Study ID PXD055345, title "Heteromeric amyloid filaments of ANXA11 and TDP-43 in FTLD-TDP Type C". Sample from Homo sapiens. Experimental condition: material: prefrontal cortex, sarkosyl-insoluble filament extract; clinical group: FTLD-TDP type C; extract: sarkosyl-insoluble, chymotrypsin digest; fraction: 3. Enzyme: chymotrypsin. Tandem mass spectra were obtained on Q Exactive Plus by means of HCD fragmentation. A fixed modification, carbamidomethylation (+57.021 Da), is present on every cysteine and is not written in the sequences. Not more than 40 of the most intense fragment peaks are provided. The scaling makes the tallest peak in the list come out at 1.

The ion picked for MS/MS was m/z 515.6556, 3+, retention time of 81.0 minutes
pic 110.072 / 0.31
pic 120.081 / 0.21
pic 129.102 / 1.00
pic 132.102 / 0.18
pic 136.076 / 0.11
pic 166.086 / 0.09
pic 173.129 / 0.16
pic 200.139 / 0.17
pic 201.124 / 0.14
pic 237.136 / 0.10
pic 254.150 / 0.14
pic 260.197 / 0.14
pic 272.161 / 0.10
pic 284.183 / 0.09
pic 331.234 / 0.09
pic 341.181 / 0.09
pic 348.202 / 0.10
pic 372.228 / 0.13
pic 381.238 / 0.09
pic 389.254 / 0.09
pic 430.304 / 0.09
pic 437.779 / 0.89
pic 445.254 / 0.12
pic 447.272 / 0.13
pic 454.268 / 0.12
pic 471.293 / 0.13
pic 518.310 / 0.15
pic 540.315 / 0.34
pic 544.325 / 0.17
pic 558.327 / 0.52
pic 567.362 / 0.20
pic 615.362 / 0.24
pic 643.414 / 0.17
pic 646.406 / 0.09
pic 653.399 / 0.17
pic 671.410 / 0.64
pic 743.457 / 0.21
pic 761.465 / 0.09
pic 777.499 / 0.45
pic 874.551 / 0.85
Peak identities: 437.779 is y8++; 874.551 is y8+; 671.410 is b7+; 558.327 is b6+; 777.499 is y7+; 540.315 is b6-H2O+; 110.072 is imm(H); 615.362 is int(PPLHVA); 567.362 is y5+; 132.102 is y1+; 200.139 is b2+; 544.325 is int(PPLHV); 653.399 is b7-H2O+; 643.414 is a7+; 173.129 is int(SL-CO); 518.310 is int(PLHVA); 201.124 is int(SL); 254.150 is int(ASL-H2O); 260.197 is y2+; 471.293 is b5+; 447.272 is int(PLHV); 445.254 is int(PPLH); 454.268 is b5-NH3+; 237.136 is int(HV); 272.161 is int(ASL); 348.202 is int(PLH); 331.234 is y3+; 389.254 is y7++; 284.183 is y5++; 646.406 is int(PLHVAK); 430.304 is y4+
Peptide call: KASLASLPPLHVAKL
Confidence: 0.99
Not ruled out: n/a
Theoretical neutral mass: 1543.9450 Da | Precursor error: -0.0 ppm | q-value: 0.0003 | Protein: Dynactin subunit 1 (DCTN1, Q14203) | Protein positions: 1120-1134 | Termini: one end was not made by the enzyme